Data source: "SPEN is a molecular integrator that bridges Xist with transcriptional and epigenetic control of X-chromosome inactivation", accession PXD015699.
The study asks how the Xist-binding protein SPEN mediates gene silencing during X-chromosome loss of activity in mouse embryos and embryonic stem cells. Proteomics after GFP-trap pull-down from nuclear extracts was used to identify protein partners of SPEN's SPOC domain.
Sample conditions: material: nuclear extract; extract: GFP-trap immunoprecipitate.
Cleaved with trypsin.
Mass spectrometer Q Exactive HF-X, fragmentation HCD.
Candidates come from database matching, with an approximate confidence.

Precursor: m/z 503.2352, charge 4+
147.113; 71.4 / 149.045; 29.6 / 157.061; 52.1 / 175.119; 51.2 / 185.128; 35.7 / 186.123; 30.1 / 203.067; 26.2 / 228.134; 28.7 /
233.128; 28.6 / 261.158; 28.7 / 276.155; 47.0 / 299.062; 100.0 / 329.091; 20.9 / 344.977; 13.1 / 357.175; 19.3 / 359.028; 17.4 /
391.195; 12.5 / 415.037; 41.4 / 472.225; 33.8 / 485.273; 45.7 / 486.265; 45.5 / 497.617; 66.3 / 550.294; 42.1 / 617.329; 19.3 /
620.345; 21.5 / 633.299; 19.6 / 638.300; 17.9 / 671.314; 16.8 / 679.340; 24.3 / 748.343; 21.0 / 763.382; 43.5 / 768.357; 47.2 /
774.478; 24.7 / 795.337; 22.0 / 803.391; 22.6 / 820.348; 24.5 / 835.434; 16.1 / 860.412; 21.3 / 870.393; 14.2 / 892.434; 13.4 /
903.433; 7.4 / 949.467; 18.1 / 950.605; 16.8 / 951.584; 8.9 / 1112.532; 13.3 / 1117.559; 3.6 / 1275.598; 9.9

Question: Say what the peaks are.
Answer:
* 175.119 = y(1)
* 391.195 = y(3)
* 620.345 = y(5)
* 835.434 = y(7)
* 949.467 = y(8)
* 1112.532 = y(9)
* 1275.598 = y(10)
* 638.300 = y(10)^2
* 768.357 = y(12)^2
* 203.067 = b(2)

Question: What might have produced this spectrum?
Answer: SDSGKPYYYNSQTKESR
How sure: 99%

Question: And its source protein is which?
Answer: Pre-mRNA-processing factor 40 homolog A (Prpf40a, Q9R1C7), residues 192 to 208.